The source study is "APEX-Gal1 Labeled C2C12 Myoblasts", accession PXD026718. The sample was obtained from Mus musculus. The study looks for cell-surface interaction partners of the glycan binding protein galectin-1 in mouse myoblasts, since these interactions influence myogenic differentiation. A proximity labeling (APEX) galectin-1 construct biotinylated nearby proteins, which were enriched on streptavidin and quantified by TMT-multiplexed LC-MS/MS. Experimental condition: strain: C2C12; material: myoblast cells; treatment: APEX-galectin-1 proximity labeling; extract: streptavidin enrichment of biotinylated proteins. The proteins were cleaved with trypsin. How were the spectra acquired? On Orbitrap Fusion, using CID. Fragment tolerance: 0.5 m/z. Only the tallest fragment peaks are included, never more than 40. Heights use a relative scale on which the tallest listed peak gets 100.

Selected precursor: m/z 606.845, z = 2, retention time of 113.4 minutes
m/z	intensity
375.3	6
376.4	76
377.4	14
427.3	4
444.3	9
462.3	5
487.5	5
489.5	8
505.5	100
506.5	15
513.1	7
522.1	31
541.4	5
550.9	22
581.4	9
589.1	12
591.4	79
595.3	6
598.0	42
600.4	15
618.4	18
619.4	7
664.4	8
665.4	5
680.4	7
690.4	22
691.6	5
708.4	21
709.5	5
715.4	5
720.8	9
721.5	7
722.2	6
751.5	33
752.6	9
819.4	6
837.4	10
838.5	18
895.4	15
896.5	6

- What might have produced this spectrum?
  - IGFGSFVEK[TMT6plex], probability 99%

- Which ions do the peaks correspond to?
  b4 at 375.3 | y1 at 376.4 | y1 iso1 at 377.4 | b5-H2O at 444.3 | b5 at 462.3 | y2-H2O at 487.5 | y2 at 505.5 | y2 iso1 at 506.5 | y7(2+) at 522.1 | b6-H2O at 591.4 | precursor-H2O(2+) at 598.0 | b7-H2O at 690.4 | b7-H2O iso1 at 691.6 | b7 at 708.4 | b7 iso1 at 709.5 | y4 at 751.5 | y4 iso1 at 752.6 | b8-H2O at 819.4 | b8 at 837.4 | y5 at 838.5 | y6 at 895.4 | y6 iso1 at 896.5

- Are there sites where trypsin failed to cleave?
  None present.